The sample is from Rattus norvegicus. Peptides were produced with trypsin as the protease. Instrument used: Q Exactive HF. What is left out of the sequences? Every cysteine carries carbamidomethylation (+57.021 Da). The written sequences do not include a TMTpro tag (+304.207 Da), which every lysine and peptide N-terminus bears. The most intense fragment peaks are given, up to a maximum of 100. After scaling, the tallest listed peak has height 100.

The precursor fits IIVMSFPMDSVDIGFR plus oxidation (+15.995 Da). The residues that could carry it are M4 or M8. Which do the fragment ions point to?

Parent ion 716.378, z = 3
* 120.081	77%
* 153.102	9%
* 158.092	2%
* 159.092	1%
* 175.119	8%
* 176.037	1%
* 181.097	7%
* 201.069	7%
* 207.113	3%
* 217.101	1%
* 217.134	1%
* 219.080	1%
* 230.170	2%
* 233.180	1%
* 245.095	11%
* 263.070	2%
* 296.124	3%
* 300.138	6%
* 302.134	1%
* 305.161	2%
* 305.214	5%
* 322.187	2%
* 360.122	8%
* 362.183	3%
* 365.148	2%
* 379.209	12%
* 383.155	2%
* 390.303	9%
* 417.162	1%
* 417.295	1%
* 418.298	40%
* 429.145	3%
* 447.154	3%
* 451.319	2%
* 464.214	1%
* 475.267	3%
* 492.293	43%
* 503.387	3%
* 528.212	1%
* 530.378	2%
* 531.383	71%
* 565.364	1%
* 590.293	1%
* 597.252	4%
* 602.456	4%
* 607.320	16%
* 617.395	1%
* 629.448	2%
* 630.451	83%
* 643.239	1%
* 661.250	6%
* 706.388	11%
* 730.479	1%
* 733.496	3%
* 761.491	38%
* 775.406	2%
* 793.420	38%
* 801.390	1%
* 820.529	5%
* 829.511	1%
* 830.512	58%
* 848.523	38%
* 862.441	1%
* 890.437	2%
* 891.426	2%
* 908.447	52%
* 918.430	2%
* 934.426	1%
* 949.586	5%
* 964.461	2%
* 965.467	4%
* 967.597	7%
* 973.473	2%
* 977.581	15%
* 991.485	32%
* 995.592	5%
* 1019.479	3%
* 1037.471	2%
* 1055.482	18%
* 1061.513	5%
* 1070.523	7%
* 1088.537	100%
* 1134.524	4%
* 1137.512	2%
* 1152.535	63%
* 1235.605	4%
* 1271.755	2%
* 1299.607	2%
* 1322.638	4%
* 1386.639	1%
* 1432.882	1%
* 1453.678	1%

Position of the modification: M8. Written out: IIVMSFPM(ox)DSVDIGFR. What is seen for b4 at 761.491, b5 at 848.523 and y10 at 1152.535 fits M8 and does not fit M4.

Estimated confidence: 0.99
Fragment matches: 120.08 is immonium F | 158.09 is y1-NH3 | 175.12 is y1 | 201.07 is internal MS-H2O | 217.10 is internal PM(ox)-CO | 219.08 is internal MS | 245.10 is internal PM(ox) | 263.07 is internal M(ox)D | 302.13 is internal DSV | 305.16 is y2-NH3 | 305.21 is whole tag | 322.19 is y2 | 360.12 is internal PM(ox)D | 362.18 is y3-NH3 | 379.21 is y3 | 390.30 is a1 | 417.16 is internal DSVD | 418.30 is b1 | 447.15 is internal PM(ox)DS | 475.27 is y4-NH3 | 492.29 is y4 | 503.39 is a2 | 531.38 is b2 | 590.29 is y5-NH3 | 602.46 is a3 | 607.32 is y5 | 630.45 is b3 | 661.25 is internal PM(ox)DSVD | 706.39 is y6 | 733.50 is a4 | 761.49 is b4 | 775.41 is y7-H2O | 793.42 is y7 | 820.53 is a5 | 830.51 is b5-H2O | 848.52 is b5 | 890.44 is y8-H2O | 891.43 is y8-NH3 | 908.45 is y8 | 967.60 is a6 | 977.58 is b6-H2O | 991.49 is y9-CH4SO | 995.59 is b6 | 1037.47 is y9-H2O | 1055.48 is y9 | 1088.54 is y10-CH4SO | 1134.52 is y10-H2O | 1152.54 is y10 | 1235.61 is y11-CH4SO | 1299.61 is y11 | 1322.64 is y12-CH4SO | 1386.64 is y12 | 1453.68 is y13-CH4SO